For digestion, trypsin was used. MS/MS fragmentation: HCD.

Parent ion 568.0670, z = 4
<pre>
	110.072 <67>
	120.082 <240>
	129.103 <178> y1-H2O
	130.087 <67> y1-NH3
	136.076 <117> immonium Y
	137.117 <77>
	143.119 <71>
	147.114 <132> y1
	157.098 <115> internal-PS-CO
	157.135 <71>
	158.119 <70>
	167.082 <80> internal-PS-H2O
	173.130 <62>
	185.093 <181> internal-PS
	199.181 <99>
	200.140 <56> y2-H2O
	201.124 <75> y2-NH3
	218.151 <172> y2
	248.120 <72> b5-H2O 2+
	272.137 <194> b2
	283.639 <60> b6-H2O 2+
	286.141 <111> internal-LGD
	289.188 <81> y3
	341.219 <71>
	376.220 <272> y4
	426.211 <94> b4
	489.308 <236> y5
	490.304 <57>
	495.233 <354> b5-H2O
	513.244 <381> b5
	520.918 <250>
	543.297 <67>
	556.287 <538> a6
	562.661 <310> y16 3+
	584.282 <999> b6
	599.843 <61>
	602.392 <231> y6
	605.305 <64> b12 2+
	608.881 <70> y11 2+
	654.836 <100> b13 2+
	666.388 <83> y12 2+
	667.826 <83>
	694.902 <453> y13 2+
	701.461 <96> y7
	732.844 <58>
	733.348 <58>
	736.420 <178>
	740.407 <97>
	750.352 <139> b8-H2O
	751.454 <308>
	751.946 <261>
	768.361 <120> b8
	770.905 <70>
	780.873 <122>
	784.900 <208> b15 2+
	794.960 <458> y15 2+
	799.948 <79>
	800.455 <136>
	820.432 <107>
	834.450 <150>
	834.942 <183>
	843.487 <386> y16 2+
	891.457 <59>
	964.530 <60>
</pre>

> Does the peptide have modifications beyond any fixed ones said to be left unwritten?
Nope.

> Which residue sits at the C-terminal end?
That is lysine (K).

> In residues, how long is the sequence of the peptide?
Its length is 22 residues.

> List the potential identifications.
RDPGSAPSLGDRVPYVIISAAK (almost certain, 99%)

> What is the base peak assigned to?
m/z 584.282 is b6: the first 6 residues (RDPGSA), charge 1+.

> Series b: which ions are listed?
b2, b4, b5, b6, b8, b12, b13 and b15.